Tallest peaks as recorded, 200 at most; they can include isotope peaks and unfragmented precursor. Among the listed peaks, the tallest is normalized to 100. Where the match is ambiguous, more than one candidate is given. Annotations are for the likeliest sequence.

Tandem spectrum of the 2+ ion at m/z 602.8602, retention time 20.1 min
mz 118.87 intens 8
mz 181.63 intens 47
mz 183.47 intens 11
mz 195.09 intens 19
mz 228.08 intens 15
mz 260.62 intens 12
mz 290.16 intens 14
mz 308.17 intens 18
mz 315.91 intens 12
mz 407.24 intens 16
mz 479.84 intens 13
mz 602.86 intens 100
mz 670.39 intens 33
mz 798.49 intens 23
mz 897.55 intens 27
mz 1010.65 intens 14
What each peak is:
ion	m/z
y(6)	670.39
y(7) +K	798.49
y(8) +V	897.55
y(9) +L	1010.65
b(2) +HG	195.09
b(3) +L	308.17
b(4) +V	407.24
b(3)-H2O	290.16
Plausible peptides: {"HGLVKPTPTVR": "90%"}
Modifications: none
Formula: C54H93N17O14
Calculated mass: 1203.7088 Da
Intensity explained: 43%
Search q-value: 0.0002
Order not fixed by the main ion series: H1-G2, P6-R11

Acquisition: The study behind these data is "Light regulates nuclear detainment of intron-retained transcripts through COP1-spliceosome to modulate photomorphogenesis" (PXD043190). Source organism: Arabidopsis thaliana. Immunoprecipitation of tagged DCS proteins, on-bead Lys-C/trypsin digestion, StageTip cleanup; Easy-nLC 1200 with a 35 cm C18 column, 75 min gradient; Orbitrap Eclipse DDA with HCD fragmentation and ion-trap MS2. Recorded for this sample: genotype: DCS3 overexpression (HA tag); treatment: immunoprecipitation bait DCS3 (HA tag). Digested with trypsin. Fragmentation method: HCD.